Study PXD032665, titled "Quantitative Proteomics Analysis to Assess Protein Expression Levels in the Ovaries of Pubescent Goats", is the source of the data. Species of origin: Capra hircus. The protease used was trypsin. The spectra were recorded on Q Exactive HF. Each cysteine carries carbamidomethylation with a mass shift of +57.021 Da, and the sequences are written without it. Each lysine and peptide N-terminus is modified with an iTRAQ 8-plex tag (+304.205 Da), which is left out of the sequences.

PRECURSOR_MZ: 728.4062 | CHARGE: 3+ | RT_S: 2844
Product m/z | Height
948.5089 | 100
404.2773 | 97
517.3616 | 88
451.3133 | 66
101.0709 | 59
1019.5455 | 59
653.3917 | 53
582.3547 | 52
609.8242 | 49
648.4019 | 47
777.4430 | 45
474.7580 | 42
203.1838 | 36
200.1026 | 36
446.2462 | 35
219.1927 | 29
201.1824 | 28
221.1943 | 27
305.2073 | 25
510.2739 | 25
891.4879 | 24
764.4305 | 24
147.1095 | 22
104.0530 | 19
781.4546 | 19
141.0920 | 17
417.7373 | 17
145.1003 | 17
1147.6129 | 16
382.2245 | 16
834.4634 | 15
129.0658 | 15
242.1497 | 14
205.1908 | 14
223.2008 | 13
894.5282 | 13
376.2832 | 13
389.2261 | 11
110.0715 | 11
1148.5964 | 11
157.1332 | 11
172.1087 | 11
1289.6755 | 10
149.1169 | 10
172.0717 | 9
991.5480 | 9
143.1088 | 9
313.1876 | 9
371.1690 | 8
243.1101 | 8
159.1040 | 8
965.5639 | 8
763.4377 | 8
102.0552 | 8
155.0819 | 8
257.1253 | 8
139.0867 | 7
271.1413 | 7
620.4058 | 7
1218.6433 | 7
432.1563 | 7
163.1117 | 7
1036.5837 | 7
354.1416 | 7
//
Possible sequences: {"VIMEGGGAQAALQAMK": "99%"}
Modifications: only the fixed ones | Monoisotopic mass: 2182.2064 Da | Explained intensity: 64% | Backbone bonds with an ion: 15 of 15 | Residues whose order the peaks leave open: none
Assigned peaks:
y1+	451.3133
y2+	582.3547
y3+	653.3917
y4+	781.4546
y5+	894.5282
y6+	965.5639
b1+	404.2773
b2+	517.3616
b3+	648.4019
b4+	777.4430
b5+	834.4634
b6+	891.4879
b7+	948.5089
b8+	1019.5455
b9+	1147.6129
b10+	1218.6433
b11+	1289.6755
y4-H2O+	763.4377
y4-NH3+	764.4305
a1+	376.2832
a3+	620.4058
a8+	991.5480
internal-GA	129.0658
internal-GGG	172.0717
internal-AQ-CO	172.1087
internal-AQ	200.1026
internal-LQ	242.1497
internal-GAQ	257.1253
internal-ALQ	313.1876
immonium Q	101.0709
immonium E	102.0552
immonium M	104.0530